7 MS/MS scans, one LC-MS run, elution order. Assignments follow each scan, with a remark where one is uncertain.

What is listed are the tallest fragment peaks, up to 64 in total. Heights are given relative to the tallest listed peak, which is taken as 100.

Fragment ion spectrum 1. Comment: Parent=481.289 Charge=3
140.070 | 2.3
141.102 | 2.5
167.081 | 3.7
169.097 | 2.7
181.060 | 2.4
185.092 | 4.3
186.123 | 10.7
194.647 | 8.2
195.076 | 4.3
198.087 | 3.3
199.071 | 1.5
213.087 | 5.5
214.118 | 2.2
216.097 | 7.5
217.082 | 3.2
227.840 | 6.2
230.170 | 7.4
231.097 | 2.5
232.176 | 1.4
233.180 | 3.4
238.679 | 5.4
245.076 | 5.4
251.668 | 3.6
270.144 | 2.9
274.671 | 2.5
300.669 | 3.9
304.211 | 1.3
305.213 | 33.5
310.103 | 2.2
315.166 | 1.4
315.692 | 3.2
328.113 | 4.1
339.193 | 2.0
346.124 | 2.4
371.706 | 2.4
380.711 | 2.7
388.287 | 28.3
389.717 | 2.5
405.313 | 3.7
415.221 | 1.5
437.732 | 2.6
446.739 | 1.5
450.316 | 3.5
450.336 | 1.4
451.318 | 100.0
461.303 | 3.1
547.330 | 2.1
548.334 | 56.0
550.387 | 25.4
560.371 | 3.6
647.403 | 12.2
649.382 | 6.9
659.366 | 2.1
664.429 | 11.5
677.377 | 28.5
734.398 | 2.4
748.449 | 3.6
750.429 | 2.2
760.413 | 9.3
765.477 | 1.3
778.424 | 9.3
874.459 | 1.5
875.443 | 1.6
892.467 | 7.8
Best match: K[TMTpro]DETNVK[TMTpro] (70%); alternatively [TMTpro]-KDETNVK[TMTpro] (5%)
Too few site-determining ions to place the modification firmly.
Fragment matches for the leading candidate:
140.070 | 2.3 [?]
141.102 | 2.5 [?]
167.081 | 3.7 [?]
169.097 | 2.7 [?]
181.060 | 2.4 [?]
185.092 | 4.3 [?]
186.123 | 10.7 [NV-CO internal]
194.647 | 8.2 [?]
195.076 | 4.3 [?]
198.087 | 3.3 [TN-H2O internal]
199.071 | 1.5 [?]
213.087 | 5.5 [ET-H2O internal]
214.118 | 2.2 [NV internal]
216.097 | 7.5 [TN internal]
217.082 | 3.2 [DE-CO internal]
227.840 | 6.2 [?]
230.170 | 7.4 [?]
231.097 | 2.5 [ET internal]
232.176 | 1.4 [?]
233.180 | 3.4 [?]
238.679 | 5.4 [?]
245.076 | 5.4 [DE internal]
251.668 | 3.6 [?]
270.144 | 2.9 [?]
274.671 | 2.5 [b2^2+]
300.669 | 3.9 [?]
304.211 | 1.3 [?]
305.213 | 33.5 [tag ion]
310.103 | 2.2 [?]
315.166 | 1.4 [TNV internal]
315.692 | 3.2 [?]
328.113 | 4.1 [DET-H2O internal]
339.193 | 2.0 [b3^2+]
346.124 | 2.4 [DET internal]
371.706 | 2.4 [?]
380.711 | 2.7 [b4-H2O^2+]
388.287 | 28.3 [?]
389.717 | 2.5 [b4^2+]
405.313 | 3.7 [a1]
415.221 | 1.5 [?]
437.732 | 2.6 [b5-H2O^2+]
446.739 | 1.5 [b5^2+]
450.316 | 3.5 [?]
450.336 | 1.4 [?]
451.318 | 100.0 [y1]
461.303 | 3.1 [?]
547.330 | 2.1 [?]
548.334 | 56.0 [b2]
550.387 | 25.4 [y2]
560.371 | 3.6 [?]
647.403 | 12.2 [y3-NH3]
649.382 | 6.9 [a3]
659.366 | 2.1 [b3-H2O]
664.429 | 11.5 [y3]
677.377 | 28.5 [b3]
734.398 | 2.4 [?]
748.449 | 3.6 [y4-NH3]
750.429 | 2.2 [a4]
760.413 | 9.3 [b4-H2O]
765.477 | 1.3 [y4]
778.424 | 9.3 [b4]
874.459 | 1.5 [b5-H2O]
875.443 | 1.6 [b5-NH3]
892.467 | 7.8 [b5]

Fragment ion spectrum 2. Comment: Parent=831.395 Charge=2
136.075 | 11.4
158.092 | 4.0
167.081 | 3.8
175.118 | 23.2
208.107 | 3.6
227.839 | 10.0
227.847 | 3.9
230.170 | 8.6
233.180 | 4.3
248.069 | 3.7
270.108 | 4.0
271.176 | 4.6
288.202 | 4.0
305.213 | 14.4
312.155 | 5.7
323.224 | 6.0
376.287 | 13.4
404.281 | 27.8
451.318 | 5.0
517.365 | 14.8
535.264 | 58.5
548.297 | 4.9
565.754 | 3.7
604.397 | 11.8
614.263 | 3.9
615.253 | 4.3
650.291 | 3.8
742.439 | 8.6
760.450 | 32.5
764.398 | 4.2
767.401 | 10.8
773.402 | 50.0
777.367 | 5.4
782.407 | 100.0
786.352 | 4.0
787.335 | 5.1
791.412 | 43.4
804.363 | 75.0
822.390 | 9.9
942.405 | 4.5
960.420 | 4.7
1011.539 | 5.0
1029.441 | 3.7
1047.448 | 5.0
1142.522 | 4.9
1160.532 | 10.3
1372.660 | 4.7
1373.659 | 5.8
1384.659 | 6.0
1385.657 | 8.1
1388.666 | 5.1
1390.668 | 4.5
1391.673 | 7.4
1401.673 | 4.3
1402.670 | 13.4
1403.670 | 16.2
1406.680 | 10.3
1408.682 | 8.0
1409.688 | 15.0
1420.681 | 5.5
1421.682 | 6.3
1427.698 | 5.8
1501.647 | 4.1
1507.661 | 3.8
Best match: [TMTpro]-VLSSS[Phospho]PGDSC[Carbamidomethyl]LR (90%); alternatively [TMTpro]-VLSS[Phospho]SPGDSC[Carbamidomethyl]LR (10%)
Too few site-determining ions to place the modification firmly.
Modifications: a TMTpro tag on the N-terminus, phosphorylation on S5 and carbamidomethylation on C10; Cleavages seen: 8 of 11; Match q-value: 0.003; Termini: one end was not made by the enzyme
Fragment matches for the leading candidate:
136.075 | 11.4 [?]
158.092 | 4.0 [y1-NH3]
167.081 | 3.8 [?]
175.118 | 23.2 [y1]
208.107 | 3.6 [?]
227.839 | 10.0 [?]
227.847 | 3.9 [?]
230.170 | 8.6 [?]
233.180 | 4.3 [?]
248.069 | 3.7 [SC[Carbamidomethyl] internal]
270.108 | 4.0 [PGD internal]
271.176 | 4.6 [y2-NH3]
288.202 | 4.0 [y2]
305.213 | 14.4 [tag ion]
312.155 | 5.7 [?]
323.224 | 6.0 [?]
376.287 | 13.4 [a1]
404.281 | 27.8 [b1]
451.318 | 5.0 [?]
517.365 | 14.8 [b2]
535.264 | 58.5 [y4]
548.297 | 4.9 [?]
565.754 | 3.7 [?]
604.397 | 11.8 [b3]
614.263 | 3.9 [?]
615.253 | 4.3 [?]
650.291 | 3.8 [y5]
742.439 | 8.6 [?]
760.450 | 32.5 [b5-H3PO4]
764.398 | 4.2 [?]
767.401 | 10.8 [?]
773.402 | 50.0 [?]
777.367 | 5.4 [?]
782.407 | 100.0 [precursor-H3PO4^2+]
786.352 | 4.0 [y7-H2O]
787.335 | 5.1 [y7-NH3]
791.412 | 43.4 [?]
804.363 | 75.0 [y7]
822.390 | 9.9 [precursor-H2O^2+]
942.405 | 4.5 [?]
960.420 | 4.7 [y9-H3PO4]
1011.539 | 5.0 [?]
1029.441 | 3.7 [?]
1047.448 | 5.0 [y10-H3PO4]
1142.522 | 4.9 [?]
1160.532 | 10.3 [y11-H3PO4]
1372.660 | 4.7 [?]
1373.659 | 5.8 [?]
1384.659 | 6.0 [?]
1385.657 | 8.1 [?]
1388.666 | 5.1 [?]
1390.668 | 4.5 [?]
1391.673 | 7.4 [?]
1401.673 | 4.3 [?]
1402.670 | 13.4 [?]
1403.670 | 16.2 [?]
1406.680 | 10.3 [?]
1408.682 | 8.0 [?]
1409.688 | 15.0 [?]
1420.681 | 5.5 [?]
1421.682 | 6.3 [?]
1427.698 | 5.8 [?]
1501.647 | 4.1 [?]
1507.661 | 3.8 [?]

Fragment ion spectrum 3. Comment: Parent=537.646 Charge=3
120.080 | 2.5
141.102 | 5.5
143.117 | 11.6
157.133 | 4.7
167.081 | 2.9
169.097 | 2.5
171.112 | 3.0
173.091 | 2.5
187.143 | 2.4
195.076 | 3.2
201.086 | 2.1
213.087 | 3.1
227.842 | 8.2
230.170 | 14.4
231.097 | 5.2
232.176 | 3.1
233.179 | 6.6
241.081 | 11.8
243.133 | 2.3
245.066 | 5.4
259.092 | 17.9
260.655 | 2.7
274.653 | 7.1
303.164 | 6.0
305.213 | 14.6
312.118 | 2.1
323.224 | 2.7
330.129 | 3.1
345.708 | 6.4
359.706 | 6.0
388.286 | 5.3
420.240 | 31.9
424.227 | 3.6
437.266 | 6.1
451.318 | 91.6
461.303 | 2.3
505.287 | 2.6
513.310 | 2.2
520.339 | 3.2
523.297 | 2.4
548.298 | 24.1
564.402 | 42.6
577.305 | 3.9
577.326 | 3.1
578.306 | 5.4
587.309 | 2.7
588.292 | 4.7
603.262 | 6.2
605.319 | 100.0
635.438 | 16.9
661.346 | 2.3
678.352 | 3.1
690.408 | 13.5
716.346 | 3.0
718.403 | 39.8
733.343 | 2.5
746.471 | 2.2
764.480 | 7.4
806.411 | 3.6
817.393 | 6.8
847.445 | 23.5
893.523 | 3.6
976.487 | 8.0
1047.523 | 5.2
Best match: [TMTpro]-N[Deamidated]QGIEEALK[TMTpro] (99%)
Modifications: a TMTpro tag on the N-terminus, deamidation on N1 and a TMTpro tag on K9; Cleavages seen: 8 of 8; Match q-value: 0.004
Fragment matches:
120.080 | 2.5 [?]
141.102 | 5.5 [?]
143.117 | 11.6 [GI-CO internal]
157.133 | 4.7 [?]
167.081 | 2.9 [?]
169.097 | 2.5 [?]
171.112 | 3.0 [GI internal]
173.091 | 2.5 [EA-CO internal]
187.143 | 2.4 [?]
195.076 | 3.2 [?]
201.086 | 2.1 [EA internal]
213.087 | 3.1 [?]
227.842 | 8.2 [?]
230.170 | 14.4 [?]
231.097 | 5.2 [EE-CO internal]
232.176 | 3.1 [?]
233.179 | 6.6 [?]
241.081 | 11.8 [EE-H2O internal]
243.133 | 2.3 [IE internal]
245.066 | 5.4 [?]
259.092 | 17.9 [EE internal]
260.655 | 2.7 [?]
274.653 | 7.1 [?]
303.164 | 6.0 [?]
305.213 | 14.6 [tag ion]
312.118 | 2.1 [EEA-H2O internal]
323.224 | 2.7 [?]
330.129 | 3.1 [EEA internal]
345.708 | 6.4 [?]
359.706 | 6.0 [?]
388.286 | 5.3 [?]
420.240 | 31.9 [b1]
424.227 | 3.6 [?]
437.266 | 6.1 [?]
451.318 | 91.6 [y1]
461.303 | 2.3 [?]
505.287 | 2.6 [?]
513.310 | 2.2 [?]
520.339 | 3.2 [?]
523.297 | 2.4 [?]
548.298 | 24.1 [b2]
564.402 | 42.6 [y2]
577.305 | 3.9 [?]
577.326 | 3.1 [a3]
578.306 | 5.4 [?]
587.309 | 2.7 [b3-H2O]
588.292 | 4.7 [b3-NH3]
603.262 | 6.2 [?]
605.319 | 100.0 [b3]
635.438 | 16.9 [y3]
661.346 | 2.3 [?]
678.352 | 3.1 [?]
690.408 | 13.5 [a4]
716.346 | 3.0 [?]
718.403 | 39.8 [b4]
733.343 | 2.5 [?]
746.471 | 2.2 [y4-H2O]
764.480 | 7.4 [y4]
806.411 | 3.6 [?]
817.393 | 6.8 [?]
847.445 | 23.5 [b5]
893.523 | 3.6 [y5]
976.487 | 8.0 [b6]
1047.523 | 5.2 [b7]

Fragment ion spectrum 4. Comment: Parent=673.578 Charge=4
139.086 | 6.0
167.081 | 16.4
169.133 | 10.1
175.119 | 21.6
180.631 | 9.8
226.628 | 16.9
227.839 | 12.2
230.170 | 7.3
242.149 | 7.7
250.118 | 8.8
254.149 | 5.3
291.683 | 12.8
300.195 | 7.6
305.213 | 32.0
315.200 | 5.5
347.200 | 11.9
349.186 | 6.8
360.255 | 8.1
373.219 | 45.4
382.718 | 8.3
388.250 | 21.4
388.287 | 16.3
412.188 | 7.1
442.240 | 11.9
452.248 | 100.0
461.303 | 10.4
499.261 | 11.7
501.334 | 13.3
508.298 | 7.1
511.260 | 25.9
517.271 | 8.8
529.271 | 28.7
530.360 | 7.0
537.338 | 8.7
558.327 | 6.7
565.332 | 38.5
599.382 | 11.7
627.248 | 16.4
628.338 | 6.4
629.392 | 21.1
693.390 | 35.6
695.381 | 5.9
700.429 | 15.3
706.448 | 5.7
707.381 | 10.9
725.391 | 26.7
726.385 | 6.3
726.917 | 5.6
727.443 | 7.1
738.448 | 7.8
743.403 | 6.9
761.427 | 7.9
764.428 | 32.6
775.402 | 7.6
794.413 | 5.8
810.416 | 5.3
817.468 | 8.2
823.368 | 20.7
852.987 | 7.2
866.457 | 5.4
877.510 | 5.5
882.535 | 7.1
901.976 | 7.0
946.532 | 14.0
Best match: [TMTpro]-M[Oxidation]LQALS[Phospho]PK[TMTpro]QS[Phospho]PVSS[Phospho]PTR (95%)
Modifications: a TMTpro tag on the N-terminus, oxidation on M1, phosphorylation on S6, a TMTpro tag on K8, phosphorylation on S10 and phosphorylation on S14; Cleavages seen: 9 of 16; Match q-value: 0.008
Fragment matches:
139.086 | 6.0 [?]
167.081 | 16.4 [?]
169.133 | 10.1 [?]
175.119 | 21.6 [y1]
180.631 | 9.8 [?]
226.628 | 16.9 [?]
227.839 | 12.2 [?]
230.170 | 7.3 [?]
242.149 | 7.7 [LQ internal]
250.118 | 8.8 [?]
254.149 | 5.3 [?]
291.683 | 12.8 [?]
300.195 | 7.6 [?]
305.213 | 32.0 [tag ion]
315.200 | 5.5 [?]
347.200 | 11.9 [?]
349.186 | 6.8 [?]
360.255 | 8.1 [?]
373.219 | 45.4 [y3]
382.718 | 8.3 [?]
388.250 | 21.4 [?]
388.287 | 16.3 [?]
412.188 | 7.1 [y7^2+]
442.240 | 11.9 [y4-H3PO4]
452.248 | 100.0 [b1]
461.303 | 10.4 [?]
499.261 | 11.7 [?]
501.334 | 13.3 [b2-CH4SO]
508.298 | 7.1 [?]
511.260 | 25.9 [?]
517.271 | 8.8 [?]
529.271 | 28.7 [y5-H3PO4]
530.360 | 7.0 [PK[TMTpro] internal]
537.338 | 8.7 [a2]
558.327 | 6.7 [?]
565.332 | 38.5 [b2]
599.382 | 11.7 [?]
627.248 | 16.4 [y5]
628.338 | 6.4 [y6-H3PO4]
629.392 | 21.1 [b3-CH4SO]
693.390 | 35.6 [b3]
695.381 | 5.9 [?]
700.429 | 15.3 [b4-CH4SO]
706.448 | 5.7 [?]
707.381 | 10.9 [?]
725.391 | 26.7 [y7-H3PO4]
726.385 | 6.3 [?]
726.917 | 5.6 [?]
727.443 | 7.1 [?]
738.448 | 7.8 [b8-H3PO4^2+]
743.403 | 6.9 [?]
761.427 | 7.9 [?]
764.428 | 32.6 [b4]
775.402 | 7.6 [y11-H3PO4^2+]
794.413 | 5.8 [?]
810.416 | 5.3 [?]
817.468 | 8.2 [?]
823.368 | 20.7 [y7]
852.987 | 7.2 [?]
866.457 | 5.4 [?]
877.510 | 5.5 [b5]
882.535 | 7.1 [?]
901.976 | 7.0 [?]
946.532 | 14.0 [b6-H3PO4]

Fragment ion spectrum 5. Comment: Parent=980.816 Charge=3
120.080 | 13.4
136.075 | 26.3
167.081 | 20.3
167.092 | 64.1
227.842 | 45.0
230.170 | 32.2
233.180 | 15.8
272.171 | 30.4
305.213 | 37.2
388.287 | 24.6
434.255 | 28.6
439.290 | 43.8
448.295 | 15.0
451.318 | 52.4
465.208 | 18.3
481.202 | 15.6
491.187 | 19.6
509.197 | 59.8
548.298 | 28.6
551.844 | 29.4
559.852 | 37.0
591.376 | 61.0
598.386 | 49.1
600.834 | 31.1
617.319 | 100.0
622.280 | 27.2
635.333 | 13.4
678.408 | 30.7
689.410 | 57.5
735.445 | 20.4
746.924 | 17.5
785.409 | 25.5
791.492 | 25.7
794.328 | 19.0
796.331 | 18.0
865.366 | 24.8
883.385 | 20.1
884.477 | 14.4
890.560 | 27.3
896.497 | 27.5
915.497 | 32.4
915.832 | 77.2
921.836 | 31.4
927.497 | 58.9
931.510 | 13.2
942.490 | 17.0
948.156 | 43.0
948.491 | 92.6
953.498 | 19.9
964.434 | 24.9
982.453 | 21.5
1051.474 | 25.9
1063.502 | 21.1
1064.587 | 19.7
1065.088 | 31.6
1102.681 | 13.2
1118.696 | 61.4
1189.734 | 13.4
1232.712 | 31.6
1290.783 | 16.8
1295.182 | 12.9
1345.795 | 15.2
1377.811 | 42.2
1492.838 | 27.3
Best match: [TMTpro]-ENS[Phospho]PAVS[Phospho]PTTN[Deamidated]STAPFGLK[TMTpro]PR (90%)
Modifications: a TMTpro tag on the N-terminus, phosphorylation on S3, phosphorylation on S7, deamidation on N11 and a TMTpro tag on K19; Cleavages seen: 11 of 20
Fragment matches:
120.080 | 13.4 [F immonium]
136.075 | 26.3 [?]
167.081 | 20.3 [?]
167.092 | 64.1 [?]
227.842 | 45.0 [?]
230.170 | 32.2 [?]
233.180 | 15.8 [?]
272.171 | 30.4 [y2]
305.213 | 37.2 [tag ion]
388.287 | 24.6 [?]
434.255 | 28.6 [b1]
439.290 | 43.8 [?]
448.295 | 15.0 [?]
451.318 | 52.4 [?]
465.208 | 18.3 [?]
481.202 | 15.6 [?]
491.187 | 19.6 [?]
509.197 | 59.8 [?]
548.298 | 28.6 [b2]
551.844 | 29.4 [?]
559.852 | 37.0 [y7^2+]
591.376 | 61.0 [?]
598.386 | 49.1 [?]
600.834 | 31.1 [?]
617.319 | 100.0 [b3-H3PO4]
622.280 | 27.2 [?]
635.333 | 13.4 [?]
678.408 | 30.7 [?]
689.410 | 57.5 [y10^2+]
735.445 | 20.4 [?]
746.924 | 17.5 [y11^2+]
785.409 | 25.5 [b5-H3PO4]
791.492 | 25.7 [?]
794.328 | 19.0 [?]
796.331 | 18.0 [?]
865.366 | 24.8 [b5-H2O]
883.385 | 20.1 [b5]
884.477 | 14.4 [b6-H3PO4]
890.560 | 27.3 [?]
896.497 | 27.5 [y14^2+]
915.497 | 32.4 [?]
915.832 | 77.2 [?]
921.836 | 31.4 [?]
927.497 | 58.9 [?]
931.510 | 13.2 [?]
942.490 | 17.0 [?]
948.156 | 43.0 [precursor-H3PO4^3+]
948.491 | 92.6 [precursor-H3PO4^3+ M+1]
953.498 | 19.9 [?]
964.434 | 24.9 [b6-H2O]
982.453 | 21.5 [b6]
1051.474 | 25.9 [b7-H3PO4]
1063.502 | 21.1 [?]
1064.587 | 19.7 [y18-H3PO4^2+]
1065.088 | 31.6 [y18-H3PO4^2+ M+1]
1102.681 | 13.2 [?]
1118.696 | 61.4 [y7]
1189.734 | 13.4 [y8]
1232.712 | 31.6 [?]
1290.783 | 16.8 [y9]
1295.182 | 12.9 [?]
1345.795 | 15.2 [?]
1377.811 | 42.2 [y10]
1492.838 | 27.3 [y11]

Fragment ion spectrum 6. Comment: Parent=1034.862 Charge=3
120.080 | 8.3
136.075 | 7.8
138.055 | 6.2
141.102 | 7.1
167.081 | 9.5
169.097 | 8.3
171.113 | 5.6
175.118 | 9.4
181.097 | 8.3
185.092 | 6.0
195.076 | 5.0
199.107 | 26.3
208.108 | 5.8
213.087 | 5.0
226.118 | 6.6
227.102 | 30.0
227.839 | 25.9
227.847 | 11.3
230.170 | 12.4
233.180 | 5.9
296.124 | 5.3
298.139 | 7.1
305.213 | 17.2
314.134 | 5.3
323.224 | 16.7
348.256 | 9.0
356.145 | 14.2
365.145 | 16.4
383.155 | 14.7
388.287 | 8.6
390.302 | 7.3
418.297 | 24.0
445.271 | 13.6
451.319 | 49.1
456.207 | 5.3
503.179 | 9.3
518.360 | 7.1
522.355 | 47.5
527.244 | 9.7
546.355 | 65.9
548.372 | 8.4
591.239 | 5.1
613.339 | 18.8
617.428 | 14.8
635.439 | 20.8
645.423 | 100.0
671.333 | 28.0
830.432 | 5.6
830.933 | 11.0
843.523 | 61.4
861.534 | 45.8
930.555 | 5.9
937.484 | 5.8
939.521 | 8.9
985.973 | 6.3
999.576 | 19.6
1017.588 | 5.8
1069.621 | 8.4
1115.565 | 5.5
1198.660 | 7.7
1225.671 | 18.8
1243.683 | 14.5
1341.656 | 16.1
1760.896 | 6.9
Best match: [TMTpro]-LQVPTPEEM[Oxidation]SNLTPESS[Phospho]PELAK[TMTpro] with an M+1 precursor (90%); alternatively [TMTpro]-LQVPTPEEM[Oxidation]SNLTPES[Phospho]SPELAK[TMTpro] with an M+1 precursor (5%)
Too few site-determining ions to place the modification firmly.
Modifications: a TMTpro tag on the N-terminus, oxidation on M9, phosphorylation on S17 and a TMTpro tag on K22; Cleavages seen: 12 of 21
Fragment matches for the leading candidate:
120.080 | 8.3 [?]
136.075 | 7.8 [?]
138.055 | 6.2 [?]
141.102 | 7.1 [?]
167.081 | 9.5 [?]
169.097 | 8.3 [?]
171.113 | 5.6 [PT-CO internal]
175.118 | 9.4 [?]
181.097 | 8.3 [PT-H2O internal]
185.092 | 6.0 [?]
195.076 | 5.0 [?]
199.107 | 26.3 [PT internal]
208.108 | 5.8 [?]
213.087 | 5.0 [?]
226.118 | 6.6 [?]
227.102 | 30.0 [PE internal]
227.839 | 25.9 [?]
227.847 | 11.3 [?]
230.170 | 12.4 [?]
233.180 | 5.9 [?]
296.124 | 5.3 [PES-H2O internal]
298.139 | 7.1 [?]
305.213 | 17.2 [tag ion]
314.134 | 5.3 [PES internal]
323.224 | 16.7 [?]
348.256 | 9.0 [?]
356.145 | 14.2 [PEE internal]
365.145 | 16.4 [?]
383.155 | 14.7 [?]
388.287 | 8.6 [?]
390.302 | 7.3 [a1]
418.297 | 24.0 [b1]
445.271 | 13.6 [?]
451.319 | 49.1 [y1]
456.207 | 5.3 [?]
503.179 | 9.3 [PEEM[Oxidation] internal]
518.360 | 7.1 [a2]
522.355 | 47.5 [y2]
527.244 | 9.7 [?]
546.355 | 65.9 [b2]
548.372 | 8.4 [?]
591.239 | 5.1 [?]
613.339 | 18.8 [?]
617.428 | 14.8 [a3]
635.439 | 20.8 [y3]
645.423 | 100.0 [b3]
671.333 | 28.0 [y9^2+]
830.432 | 5.6 [?]
830.933 | 11.0 [?]
843.523 | 61.4 [b5]
861.534 | 45.8 [y5]
930.555 | 5.9 [y6-H3PO4]
937.484 | 5.8 [?]
939.521 | 8.9 [?]
985.973 | 6.3 [?]
999.576 | 19.6 [?]
1017.588 | 5.8 [y7-H3PO4]
1069.621 | 8.4 [b7]
1115.565 | 5.5 [y7]
1198.660 | 7.7 [b8]
1225.671 | 18.8 [?]
1243.683 | 14.5 [y9-H3PO4]
1341.656 | 16.1 [y9]
1760.896 | 6.9 [b13]

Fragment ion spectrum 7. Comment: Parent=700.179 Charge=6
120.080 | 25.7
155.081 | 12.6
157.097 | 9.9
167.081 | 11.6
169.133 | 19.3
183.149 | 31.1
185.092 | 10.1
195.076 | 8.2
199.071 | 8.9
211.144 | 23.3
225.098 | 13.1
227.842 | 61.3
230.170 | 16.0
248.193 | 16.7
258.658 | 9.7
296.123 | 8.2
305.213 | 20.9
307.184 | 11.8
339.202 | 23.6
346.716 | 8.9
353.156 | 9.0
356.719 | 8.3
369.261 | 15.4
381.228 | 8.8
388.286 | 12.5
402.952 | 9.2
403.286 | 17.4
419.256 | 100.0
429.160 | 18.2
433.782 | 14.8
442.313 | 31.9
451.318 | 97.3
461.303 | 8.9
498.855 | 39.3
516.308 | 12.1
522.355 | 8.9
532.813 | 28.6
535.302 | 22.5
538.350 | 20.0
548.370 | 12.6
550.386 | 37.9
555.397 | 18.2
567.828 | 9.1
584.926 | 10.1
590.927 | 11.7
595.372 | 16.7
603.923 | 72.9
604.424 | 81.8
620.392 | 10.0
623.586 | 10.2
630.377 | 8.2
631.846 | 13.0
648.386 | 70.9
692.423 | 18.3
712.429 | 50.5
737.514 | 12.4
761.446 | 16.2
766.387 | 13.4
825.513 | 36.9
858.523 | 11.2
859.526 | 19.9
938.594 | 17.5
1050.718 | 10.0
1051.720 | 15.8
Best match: [TMTpro]-NPPVLIM[Oxidation]NDSEGPVPSEDFSGAVLSHQPTS[Phospho]PGSK[TMTpro] with an M+1 precursor (80%)
Fragment matches:
120.080 | 25.7 [F immonium]
155.081 | 12.6 [?]
157.097 | 9.9 [?]
167.081 | 11.6 [?]
169.133 | 19.3 [?]
183.149 | 31.1 [?]
185.092 | 10.1 [?]
195.076 | 8.2 [?]
199.071 | 8.9 [?]
211.144 | 23.3 [?]
225.098 | 13.1 [?]
227.842 | 61.3 [?]
230.170 | 16.0 [?]
248.193 | 16.7 [?]
258.658 | 9.7 [?]
296.123 | 8.2 [?]
305.213 | 20.9 [tag ion]
307.184 | 11.8 [?]
339.202 | 23.6 [?]
346.716 | 8.9 [y4^2+]
353.156 | 9.0 [SHQ internal]
356.719 | 8.3 [?]
369.261 | 15.4 [?]
381.228 | 8.8 [y5-H3PO4^2+]
388.286 | 12.5 [?]
402.952 | 9.2 [?]
403.286 | 17.4 [?]
419.256 | 100.0 [b1]
429.160 | 18.2 [PSED internal]
433.782 | 14.8 [?]
442.313 | 31.9 [?]
451.318 | 97.3 [y1]
461.303 | 8.9 [?]
498.855 | 39.3 [?]
516.308 | 12.1 [b2]
522.355 | 8.9 [?]
532.813 | 28.6 [?]
535.302 | 22.5 [?]
538.350 | 20.0 [y2]
548.370 | 12.6 [?]
550.386 | 37.9 [?]
555.397 | 18.2 [?]
567.828 | 9.1 [?]
584.926 | 10.1 [?]
590.927 | 11.7 [?]
595.372 | 16.7 [y3]
603.923 | 72.9 [?]
604.424 | 81.8 [?]
620.392 | 10.0 [?]
623.586 | 10.2 [?]
630.377 | 8.2 [?]
631.846 | 13.0 [?]
648.386 | 70.9 [?]
692.423 | 18.3 [y4]
712.429 | 50.5 [b4]
737.514 | 12.4 [?]
761.446 | 16.2 [y5-H3PO4]
766.387 | 13.4 [?]
825.513 | 36.9 [b5]
858.523 | 11.2 [?]
859.526 | 19.9 [?]
938.594 | 17.5 [b6]
1050.718 | 10.0 [?]
1051.720 | 15.8 [?]

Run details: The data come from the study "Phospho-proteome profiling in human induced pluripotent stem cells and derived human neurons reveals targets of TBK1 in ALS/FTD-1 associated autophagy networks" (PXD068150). Taxon: Homo sapiens. Conditions of this sample: method: TMTpro 18-plex, Orbitrap HCD MS2. Proteolysis was carried out with trypsin. Dissociation method: HCD.